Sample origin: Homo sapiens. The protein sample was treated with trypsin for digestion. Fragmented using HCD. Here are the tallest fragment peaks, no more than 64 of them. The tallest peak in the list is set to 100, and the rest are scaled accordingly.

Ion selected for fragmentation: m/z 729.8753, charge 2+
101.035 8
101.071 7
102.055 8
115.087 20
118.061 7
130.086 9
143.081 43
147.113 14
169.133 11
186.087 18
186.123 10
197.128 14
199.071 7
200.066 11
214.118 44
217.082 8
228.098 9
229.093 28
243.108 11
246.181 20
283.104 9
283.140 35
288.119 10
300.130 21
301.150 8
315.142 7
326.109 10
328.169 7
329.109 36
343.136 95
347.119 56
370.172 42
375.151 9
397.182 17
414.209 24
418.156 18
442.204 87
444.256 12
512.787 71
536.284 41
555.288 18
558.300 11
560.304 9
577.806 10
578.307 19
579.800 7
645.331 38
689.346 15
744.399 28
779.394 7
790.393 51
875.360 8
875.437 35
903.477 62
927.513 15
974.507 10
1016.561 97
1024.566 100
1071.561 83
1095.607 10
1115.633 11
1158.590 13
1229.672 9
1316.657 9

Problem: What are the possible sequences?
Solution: [+43.0058]-VASSPVMVSNPATR
Certainty: 0.99

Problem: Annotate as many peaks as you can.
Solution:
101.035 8 none
101.071 7 none
102.055 8 none
115.087 20 a1
118.061 7 none
130.086 9 none
143.081 43 b1
147.113 14 none
169.133 11 none
186.087 18 none
186.123 10 a2
197.128 14 none
199.071 7 none
200.066 11 none
214.118 44 b2
217.082 8 none
228.098 9 none
229.093 28 none
243.108 11 none
246.181 20 none
283.104 9 none
283.140 35 b3-H2O
288.119 10 none
300.130 21 none
301.150 8 b3
315.142 7 none
326.109 10 none
328.169 7 internal PVM
329.109 36 none
343.136 95 none
347.119 56 none
370.172 42 b4-H2O
375.151 9 none
397.182 17 none
414.209 24 none
418.156 18 none
442.204 87 none
444.256 12 y4
512.787 71 none
536.284 41 y10++
555.288 18 none
558.300 11 y5
560.304 9 none
577.806 10 none
578.307 19 none
579.800 7 y11++
645.331 38 y6
689.346 15 none
744.399 28 y7
779.394 7 none
790.393 51 none
875.360 8 none
875.437 35 y8
903.477 62 none
927.513 15 none
974.507 10 y9
1016.561 97 none
1024.566 100 none
1071.561 83 y10
1095.607 10 none
1115.633 11 none
1158.590 13 y11
1229.672 9 none
1316.657 9 y13